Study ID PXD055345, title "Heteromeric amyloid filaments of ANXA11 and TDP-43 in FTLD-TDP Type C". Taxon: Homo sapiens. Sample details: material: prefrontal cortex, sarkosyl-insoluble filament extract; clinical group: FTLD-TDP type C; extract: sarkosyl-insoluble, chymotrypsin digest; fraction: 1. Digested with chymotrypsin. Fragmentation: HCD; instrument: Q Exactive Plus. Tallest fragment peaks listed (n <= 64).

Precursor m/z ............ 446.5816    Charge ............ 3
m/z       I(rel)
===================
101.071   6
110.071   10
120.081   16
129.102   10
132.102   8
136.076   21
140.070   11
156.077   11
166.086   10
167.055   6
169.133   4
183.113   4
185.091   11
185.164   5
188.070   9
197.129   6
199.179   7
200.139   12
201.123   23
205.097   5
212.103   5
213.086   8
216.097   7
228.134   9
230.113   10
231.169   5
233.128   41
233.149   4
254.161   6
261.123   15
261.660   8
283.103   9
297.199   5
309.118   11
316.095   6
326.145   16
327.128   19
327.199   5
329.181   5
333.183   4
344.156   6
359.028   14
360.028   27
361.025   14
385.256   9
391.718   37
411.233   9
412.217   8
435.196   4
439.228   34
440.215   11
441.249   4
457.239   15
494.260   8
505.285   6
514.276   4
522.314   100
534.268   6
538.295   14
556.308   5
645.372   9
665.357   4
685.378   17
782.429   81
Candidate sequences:
1. QTNLVPYPRIH [firm, 99%]
Molecular formula: C61H96N18O16 | Theoretical neutral mass: 1336.7252 Da | Precursor error: -1.6 ppm | Bond coverage: 7 of 10 | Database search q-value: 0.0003 | Specificity: one end was not made by the enzyme
Fragment ions:
a1: 101.071
H immonium: 110.071
Y immonium: 136.076
y1: 156.077
int. VP-28: 169.133
int. VP: 197.129
int. NL-28: 200.139
b2-18: 212.103
b2-17: 213.086
int. TN: 216.097
int. NL: 228.134
b2: 230.113
int. PY-28: 233.128
int. PR: 254.161
int. PY: 261.123
y4^2: 261.660
b3-18: 326.145
b3-17: 327.128
int. NLV: 327.199
int. TNL: 329.181
b3: 344.156
y6^2: 391.718
b4-18: 439.228
b4-17: 440.215
y7^2: 441.249
b4: 457.239
y4-17: 505.285
int. PYPR: 514.276
y4: 522.314
b5-18: 538.295
b5: 556.308
y5: 685.378
y6: 782.429